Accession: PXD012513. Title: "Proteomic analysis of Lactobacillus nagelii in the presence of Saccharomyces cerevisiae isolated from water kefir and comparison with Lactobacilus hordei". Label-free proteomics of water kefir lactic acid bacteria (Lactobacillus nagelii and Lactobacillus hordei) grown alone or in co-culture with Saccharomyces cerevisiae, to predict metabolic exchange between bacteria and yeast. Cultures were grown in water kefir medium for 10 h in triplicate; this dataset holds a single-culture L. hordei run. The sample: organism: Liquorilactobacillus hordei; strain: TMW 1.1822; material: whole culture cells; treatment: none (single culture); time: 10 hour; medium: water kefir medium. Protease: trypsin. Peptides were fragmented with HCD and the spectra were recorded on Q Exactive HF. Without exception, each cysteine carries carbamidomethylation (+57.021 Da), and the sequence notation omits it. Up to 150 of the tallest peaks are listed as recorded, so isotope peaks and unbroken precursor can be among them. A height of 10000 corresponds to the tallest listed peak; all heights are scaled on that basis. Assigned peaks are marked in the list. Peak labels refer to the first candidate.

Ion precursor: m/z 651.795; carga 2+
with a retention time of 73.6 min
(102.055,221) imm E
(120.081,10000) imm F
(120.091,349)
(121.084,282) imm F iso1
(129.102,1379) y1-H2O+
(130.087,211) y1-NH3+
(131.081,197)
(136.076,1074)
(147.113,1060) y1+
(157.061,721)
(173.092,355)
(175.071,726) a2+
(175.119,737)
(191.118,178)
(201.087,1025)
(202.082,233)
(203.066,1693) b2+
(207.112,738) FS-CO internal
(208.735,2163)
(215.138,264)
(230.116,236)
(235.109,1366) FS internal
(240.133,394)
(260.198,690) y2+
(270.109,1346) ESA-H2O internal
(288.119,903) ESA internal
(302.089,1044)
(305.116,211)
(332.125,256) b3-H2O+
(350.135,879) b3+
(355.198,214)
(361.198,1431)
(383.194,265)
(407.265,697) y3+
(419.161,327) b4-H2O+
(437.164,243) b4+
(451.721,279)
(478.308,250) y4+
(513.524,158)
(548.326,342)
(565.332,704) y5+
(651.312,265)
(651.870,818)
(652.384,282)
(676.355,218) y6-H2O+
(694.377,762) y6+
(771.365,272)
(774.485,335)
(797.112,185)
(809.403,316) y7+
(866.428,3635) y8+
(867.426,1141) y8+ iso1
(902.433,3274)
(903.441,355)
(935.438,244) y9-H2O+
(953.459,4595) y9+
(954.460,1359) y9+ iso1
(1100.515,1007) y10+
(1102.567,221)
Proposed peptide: SDFSGDESAFLK (0.99)
Modifications: none
Elemental formula: C57H83N13O22
Matched intensity: 68%
Cleavages seen: 10 of 11
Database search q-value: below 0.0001
Protein match: Pyruvate oxidase (BSQ49_08970, A0A3S6QQI6)
Organism: Liquorilactobacillus hordei
Stretches of unproven order: S1-D2